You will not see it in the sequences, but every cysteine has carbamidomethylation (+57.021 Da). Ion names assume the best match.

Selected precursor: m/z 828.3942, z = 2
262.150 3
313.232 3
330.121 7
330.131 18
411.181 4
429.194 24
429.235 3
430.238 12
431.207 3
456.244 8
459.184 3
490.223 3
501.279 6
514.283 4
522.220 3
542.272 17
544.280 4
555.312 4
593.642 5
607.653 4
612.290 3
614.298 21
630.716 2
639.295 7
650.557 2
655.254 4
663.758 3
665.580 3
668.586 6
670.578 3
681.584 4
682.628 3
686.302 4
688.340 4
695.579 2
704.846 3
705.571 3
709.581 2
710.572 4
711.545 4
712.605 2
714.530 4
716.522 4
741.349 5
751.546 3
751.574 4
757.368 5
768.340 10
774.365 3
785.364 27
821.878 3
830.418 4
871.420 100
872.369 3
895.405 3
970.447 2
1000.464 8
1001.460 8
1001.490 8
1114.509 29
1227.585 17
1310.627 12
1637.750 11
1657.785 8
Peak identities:
y2: 262.150
y4: 430.238
y5: 501.279
y8: 774.365
y9: 871.420
y10: 1000.464
y11: 1114.509
y12: 1227.585
y12++: 614.298
b3: 330.131
b4: 429.194
b5: 542.272
b7: 785.364
y14-NH3++: 704.846
b4-H2O: 411.181
b6-NH3: 639.295
b7-NH3: 768.340
a5: 514.283
a7: 757.368
int VLNE: 456.244
y10 M+1: 1001.460
What it could be:
1. DDVVLNEPSADAPASR (confidence 0.99)
Formula: C68H110N20O28 | Calculated mass: 1654.7798 Da | Precursor mass error: -3.6 ppm | Bonds covered: 9 of 15 | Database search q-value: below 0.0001 | Source protein: Integral membrane protein 2 (ITM2B, F1N026) | Precursor neutral mass: 1654.774 Da

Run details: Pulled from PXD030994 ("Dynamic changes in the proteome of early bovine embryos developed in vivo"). Species: Bos taurus. Digest: trypsin. Instrument = timsTOF Pro.